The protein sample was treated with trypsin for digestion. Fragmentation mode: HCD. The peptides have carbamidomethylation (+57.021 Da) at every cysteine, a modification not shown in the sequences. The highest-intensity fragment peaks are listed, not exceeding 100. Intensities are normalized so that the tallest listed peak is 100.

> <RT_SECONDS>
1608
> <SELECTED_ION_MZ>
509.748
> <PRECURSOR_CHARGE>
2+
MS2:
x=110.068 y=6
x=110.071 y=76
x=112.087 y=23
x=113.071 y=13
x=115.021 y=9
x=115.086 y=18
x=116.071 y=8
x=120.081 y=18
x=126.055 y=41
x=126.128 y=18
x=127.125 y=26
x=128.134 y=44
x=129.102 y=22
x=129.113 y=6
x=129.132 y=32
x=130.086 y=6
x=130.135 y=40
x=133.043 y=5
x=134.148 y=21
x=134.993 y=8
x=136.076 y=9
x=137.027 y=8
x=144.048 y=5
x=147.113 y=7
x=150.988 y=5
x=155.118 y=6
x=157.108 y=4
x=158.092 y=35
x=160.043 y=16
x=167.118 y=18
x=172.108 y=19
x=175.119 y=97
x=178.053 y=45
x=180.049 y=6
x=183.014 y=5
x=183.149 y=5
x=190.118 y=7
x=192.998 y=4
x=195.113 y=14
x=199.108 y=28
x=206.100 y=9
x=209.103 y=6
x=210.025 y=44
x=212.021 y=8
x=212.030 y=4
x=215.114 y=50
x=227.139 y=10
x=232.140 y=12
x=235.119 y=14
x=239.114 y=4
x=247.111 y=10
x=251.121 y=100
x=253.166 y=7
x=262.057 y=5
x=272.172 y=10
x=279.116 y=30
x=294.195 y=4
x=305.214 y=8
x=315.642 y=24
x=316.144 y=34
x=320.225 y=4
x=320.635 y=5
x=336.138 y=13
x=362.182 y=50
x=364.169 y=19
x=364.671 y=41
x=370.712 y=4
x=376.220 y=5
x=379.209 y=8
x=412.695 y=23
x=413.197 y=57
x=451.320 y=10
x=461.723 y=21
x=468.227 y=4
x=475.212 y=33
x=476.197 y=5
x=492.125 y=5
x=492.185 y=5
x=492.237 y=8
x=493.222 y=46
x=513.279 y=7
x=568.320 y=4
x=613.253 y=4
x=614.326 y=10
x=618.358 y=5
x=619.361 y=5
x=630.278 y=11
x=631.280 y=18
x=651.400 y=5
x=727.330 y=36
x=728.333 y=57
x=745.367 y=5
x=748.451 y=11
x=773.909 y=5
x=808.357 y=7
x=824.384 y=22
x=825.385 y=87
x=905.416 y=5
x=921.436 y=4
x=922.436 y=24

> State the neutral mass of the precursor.
M = (m/z − 1.00728) × 2 = 1017.481 Da.

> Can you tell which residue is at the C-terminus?
Arginine, written R.

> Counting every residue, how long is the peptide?
It contains 9 residues.

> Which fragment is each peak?
  175.12 y1 +R
  493.22 y4 +ACS
  247.11 y4^2
  630.28 y5 +H
  315.64 y5^2
  727.33 y6 +P
  364.17 y6^2
  824.38 y7 +P
  412.70 y7^2
  921.44 y8 +P
  195.11 b2 +PP
  157.11 y1-H2O
  158.09 y1-NH3
  475.21 y4-H2O
  476.20 y4-NH3
  613.25 y5-NH3
  167.12 a2
  110.07 H immonium
  112.09 R-NH3 immonium
  129.11 R immonium
  133.04 C(cam) immonium

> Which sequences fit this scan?
PPPPHACSR 0.99

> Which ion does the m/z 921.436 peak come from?
Assignment for m/z 921.436: y8, i.e. the last 8 residues (PPPHACSR), charge 1+.

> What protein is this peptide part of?
Solute carrier family 23 member 3 (Slc23a3, Q60850, Mus musculus), residues 349 to 357.

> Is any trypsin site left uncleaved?
No site was missed.

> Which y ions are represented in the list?
y1, y4, y5, y6, y7 and y8.